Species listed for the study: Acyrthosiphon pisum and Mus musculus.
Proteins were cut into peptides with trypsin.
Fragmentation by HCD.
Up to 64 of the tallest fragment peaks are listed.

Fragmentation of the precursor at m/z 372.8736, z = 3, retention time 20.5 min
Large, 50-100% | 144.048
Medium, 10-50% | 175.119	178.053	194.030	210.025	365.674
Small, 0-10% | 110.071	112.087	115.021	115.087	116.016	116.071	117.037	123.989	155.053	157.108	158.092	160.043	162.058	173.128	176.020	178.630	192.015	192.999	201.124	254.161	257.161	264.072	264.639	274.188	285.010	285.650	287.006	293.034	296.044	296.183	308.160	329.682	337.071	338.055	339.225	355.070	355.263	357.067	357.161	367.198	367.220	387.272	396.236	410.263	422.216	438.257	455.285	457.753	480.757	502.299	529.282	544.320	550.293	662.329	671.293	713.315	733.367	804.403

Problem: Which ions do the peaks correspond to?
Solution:
m/z 175.119: y1
m/z 274.188: y2
m/z 387.272: y3
m/z 502.299: y4
m/z 662.329: y5
m/z 733.367: y6
m/z 804.403: y7
m/z 480.757: y8²⁺
m/z 157.108: b2²⁺
m/z 455.285: b4
m/z 308.160: b5²⁺
m/z 365.674: b6²⁺
m/z 422.216: b7²⁺
m/z 158.092: y1-NH3
m/z 257.161: y2-NH3
m/z 296.183: b2-NH3
m/z 367.220: b3-NH3
m/z 438.257: b4-NH3
m/z 713.315: b6-NH3
m/z 357.161: b6-NH3²⁺
m/z 367.198: precursor-NH3³⁺
m/z 112.087: imm(R-NH3)

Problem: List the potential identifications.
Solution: RRAAC[+57.0215]DLVR [high]